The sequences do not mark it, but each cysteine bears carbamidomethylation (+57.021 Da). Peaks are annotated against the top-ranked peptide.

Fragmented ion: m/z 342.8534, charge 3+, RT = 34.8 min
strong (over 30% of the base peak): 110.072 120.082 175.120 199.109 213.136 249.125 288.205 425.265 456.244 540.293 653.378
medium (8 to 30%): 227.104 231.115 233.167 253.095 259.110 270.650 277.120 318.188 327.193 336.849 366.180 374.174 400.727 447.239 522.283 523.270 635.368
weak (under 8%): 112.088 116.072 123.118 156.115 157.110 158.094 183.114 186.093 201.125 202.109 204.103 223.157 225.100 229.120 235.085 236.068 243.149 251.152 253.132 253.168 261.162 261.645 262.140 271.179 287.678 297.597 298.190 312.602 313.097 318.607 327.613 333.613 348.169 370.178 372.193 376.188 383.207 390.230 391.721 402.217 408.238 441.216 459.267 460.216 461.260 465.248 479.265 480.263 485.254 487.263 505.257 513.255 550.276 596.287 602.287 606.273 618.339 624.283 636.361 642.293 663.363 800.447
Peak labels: 540.29 (y4); 425.27 (y3); 653.38 (y5); 288.21 (y2); 120.08 (immonium F); 249.13 (internal EF-CO); 175.12 (y1); 199.11 (a2); 456.24 (y7-H2O++); 213.14 (y3++); 110.07 (immonium H); 227.10 (b2); 400.73 (y6++); 233.17 (internal FL-CO); 327.19 (y5++); 374.17 (b3); 270.65 (y4++); 277.12 (internal EF); 635.37 (y5-H2O); 522.28 (y4-H2O); 366.18 (internal LDH); 253.10 (internal DH); 259.11 (internal EF-H2O); 523.27 (y4-NH3); 318.19 (y5-H2O++); 336.85 (prec-H2O+++); 800.45 (y6); 602.29 (b5); 465.25 (y7++); 408.24 (y3-NH3); 261.16 (internal FL); 261.65 (y4-H2O++); 271.18 (y2-NH3); 391.72 (y6-H2O++); 223.16 (internal HI-CO); 229.12 (internal LD); 251.15 (internal HI); 376.19 (internal FLD); 225.10 (internal DH-CO); 158.09 (y1-NH3); 487.26 (b4); 479.27 (internal LDHI); 459.27 (a4); 112.09 (immonium R-NH3); 370.18 (b6++); 201.13 (internal LD-CO); 157.11 (y1-H2O)
Rank 1: PEFLDHIR
Conf.: very high
Next best: -
Elemental formula: C47H71N13O13; Mass error: +8.7 ppm; Intensity explained: 87%; Bonds covered: 7 of 7; Source protein: Neuroglobin (NGB, Q9NPG2); Protein positions: 59-66; Taxon: Homo sapiens; Neutral mass: 1025.538 Da

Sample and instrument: Organism(s): Homo sapiens. MS2 fragmentation method: HCD.